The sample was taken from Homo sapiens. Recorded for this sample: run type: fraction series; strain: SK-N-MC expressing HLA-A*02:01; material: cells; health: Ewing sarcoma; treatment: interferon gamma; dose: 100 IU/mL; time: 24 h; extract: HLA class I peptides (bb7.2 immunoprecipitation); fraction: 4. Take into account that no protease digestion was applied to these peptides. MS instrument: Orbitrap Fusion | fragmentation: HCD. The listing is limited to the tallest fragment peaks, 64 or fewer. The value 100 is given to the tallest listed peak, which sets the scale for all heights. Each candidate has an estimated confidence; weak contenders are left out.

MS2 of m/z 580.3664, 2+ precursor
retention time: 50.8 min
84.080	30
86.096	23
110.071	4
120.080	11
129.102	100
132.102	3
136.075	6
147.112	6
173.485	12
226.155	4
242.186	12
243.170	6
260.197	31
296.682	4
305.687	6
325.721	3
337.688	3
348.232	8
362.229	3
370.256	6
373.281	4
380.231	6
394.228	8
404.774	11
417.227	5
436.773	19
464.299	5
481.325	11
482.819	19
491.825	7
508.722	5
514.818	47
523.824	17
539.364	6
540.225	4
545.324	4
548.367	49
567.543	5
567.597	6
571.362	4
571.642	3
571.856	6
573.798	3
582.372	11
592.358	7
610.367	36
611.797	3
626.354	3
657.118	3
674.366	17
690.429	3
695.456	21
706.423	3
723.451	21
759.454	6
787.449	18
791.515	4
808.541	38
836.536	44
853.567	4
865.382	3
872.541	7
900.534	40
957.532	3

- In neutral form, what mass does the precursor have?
  1158.718 Da, which is the difference m/z − 1.00728 multiplied by 2.

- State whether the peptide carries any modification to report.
  Yes, as follows: oxidation on M2.

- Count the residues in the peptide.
  The peptide has 9 residues.

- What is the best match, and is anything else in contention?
  RM[Oxidation]LKEILKI
Probability: 0.99

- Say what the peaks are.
  imm K-17 = 84.08, imm L/I = 86.10, y1 = 132.10, y2-18 = 242.19, y2-17 = 243.17, y2 = 260.20, b5^2 = 337.69, y3 = 373.28, b6^2 = 394.23, b3 = 417.23, b4-64 = 481.33, b8^2 = 514.82, b4 = 545.32, p-64^2 = 548.37, p-18^2 = 571.36, p-17^2 = 571.86, b5-64 = 610.37, b5 = 674.37, b6-64 = 723.45, a6 = 759.45, b6 = 787.45, b7-64 = 836.54, a7 = 872.54, b7 = 900.53

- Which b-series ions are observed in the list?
  b3, b4, b5, b6, b7 and b8.

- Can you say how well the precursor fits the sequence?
  Error in ppm: +2.1 (calculated m/z 580.3652).

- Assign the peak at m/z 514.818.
  What appears at m/z 514.818 is b8^2, namely the first 8 residues (RMLKEILK), charge 2+.